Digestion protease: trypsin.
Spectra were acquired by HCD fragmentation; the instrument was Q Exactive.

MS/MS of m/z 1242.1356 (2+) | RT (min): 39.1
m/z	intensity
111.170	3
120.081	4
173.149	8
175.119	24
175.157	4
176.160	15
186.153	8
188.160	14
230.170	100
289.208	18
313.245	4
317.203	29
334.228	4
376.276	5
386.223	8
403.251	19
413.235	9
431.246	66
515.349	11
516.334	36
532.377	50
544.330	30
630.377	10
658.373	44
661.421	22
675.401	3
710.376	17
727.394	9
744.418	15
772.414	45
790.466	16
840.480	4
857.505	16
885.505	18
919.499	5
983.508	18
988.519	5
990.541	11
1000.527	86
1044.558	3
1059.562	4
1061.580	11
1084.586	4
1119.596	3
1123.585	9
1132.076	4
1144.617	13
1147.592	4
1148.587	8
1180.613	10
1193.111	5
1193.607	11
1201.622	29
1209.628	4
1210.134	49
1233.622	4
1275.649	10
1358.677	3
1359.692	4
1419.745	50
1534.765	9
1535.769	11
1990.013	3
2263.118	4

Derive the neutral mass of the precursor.
2482.257 Da, i.e. (m/z − 1.00728) × 2.

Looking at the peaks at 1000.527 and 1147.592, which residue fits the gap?
The gap amounts to 147.065; the matching residue is phenylalanine (F) at residue mass 147.068.

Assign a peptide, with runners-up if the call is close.
1. (tmt)-SNLNNIDFQM(ox)AAEEEK(tmt)R: 99%

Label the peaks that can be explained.
y1+ at 175.119; y2+ at 532.377; y3+ at 661.421; y4+ at 790.466; y5+ at 919.499; y6+ at 990.541; y7+ at 1061.580; b1+ at 317.203; b2+ at 431.246; b3+ at 544.330; b4+ at 658.373; b5+ at 772.414; b6+ at 885.505; b7+ at 1000.527; b8+ at 1147.592; b9+ at 1275.649; y2-NH3+ at 515.349; y7-NH3+ at 1044.558; y8-CH4SO+ at 1144.617; y10-CH4SO+ at 1419.745; y11-CH4SO+ at 1534.765; b2-H2O+ at 413.235; b7-NH3+ at 983.508; a1+ at 289.208; a2+ at 403.251; a3+ at 516.334; a4+ at 630.377; a5+ at 744.418; a6+ at 857.505; a8+ at 1119.596; prec-CH4SO++ at 1210.134; prec-NH3++ at 1233.622; Imm-F at 120.081; whole tag at 230.170; y11-CH4SO+ iso1 at 1535.769

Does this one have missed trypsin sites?
The enzyme failed to cut after K16, giving a count of 1.

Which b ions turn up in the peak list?
b1, b2, b3, b4, b5, b6, b7, b8 and b9.

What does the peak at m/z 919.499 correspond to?
The peak at m/z 919.499 is y5+: the last 5 residues (EEEKR), charge 1+.